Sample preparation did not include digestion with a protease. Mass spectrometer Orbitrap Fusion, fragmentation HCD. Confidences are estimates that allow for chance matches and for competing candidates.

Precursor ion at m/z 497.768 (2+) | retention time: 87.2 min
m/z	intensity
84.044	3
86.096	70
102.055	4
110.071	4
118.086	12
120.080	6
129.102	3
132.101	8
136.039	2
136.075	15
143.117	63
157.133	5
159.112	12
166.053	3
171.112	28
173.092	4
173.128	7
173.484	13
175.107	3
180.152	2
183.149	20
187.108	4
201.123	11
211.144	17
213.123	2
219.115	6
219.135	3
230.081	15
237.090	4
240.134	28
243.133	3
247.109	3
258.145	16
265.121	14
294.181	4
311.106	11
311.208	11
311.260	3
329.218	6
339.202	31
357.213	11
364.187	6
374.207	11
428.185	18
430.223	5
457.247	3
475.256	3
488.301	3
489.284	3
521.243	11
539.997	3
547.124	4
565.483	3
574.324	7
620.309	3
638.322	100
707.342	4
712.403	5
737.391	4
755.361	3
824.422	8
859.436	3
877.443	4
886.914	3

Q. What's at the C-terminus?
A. Valine (V)

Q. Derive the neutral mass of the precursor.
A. Mass (neutral) 993.521 Da, computed as (m/z − 1.00728) × 2.

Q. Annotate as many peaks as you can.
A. 118.086 y1; 265.121 y2; 428.185 y3; 638.322 y5; 737.391 y6; 824.422 y7; 171.112 b2; 258.145 b3; 357.213 b4; 877.443 b8; 201.123 y2-64; 247.109 y2-18; 364.187 y3-64; 574.324 y5-64; 240.134 b3-18; 339.202 b4-18; 712.403 b7-18; 859.436 b8-18; 143.117 a2; 329.218 a4; 159.112 SV-28 internal; 183.149 PI-28 internal; 187.108 SV internal; 211.144 PI internal; 311.106 YM(+15.99) internal; 374.207 PIY internal; 521.243 PIYM(+15.99) internal; 86.096 immonium L/I; 136.075 immonium Y

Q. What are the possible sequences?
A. GLSVPIYM(+15.99)V, almost certain, 99%

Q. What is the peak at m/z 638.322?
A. Peak at m/z 638.322, assigned y5: the last 5 residues (PIYMV), charge 1+.

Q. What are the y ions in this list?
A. y1, y2, y3, y5, y6 and y7.

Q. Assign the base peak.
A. mz=638.322; ion=y5; description=the last 5 residues (PIYMV), charge 1+

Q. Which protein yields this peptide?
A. Vacuolar protein sorting-associated protein 26C (VPS26C, O14972), residues 245 to 253.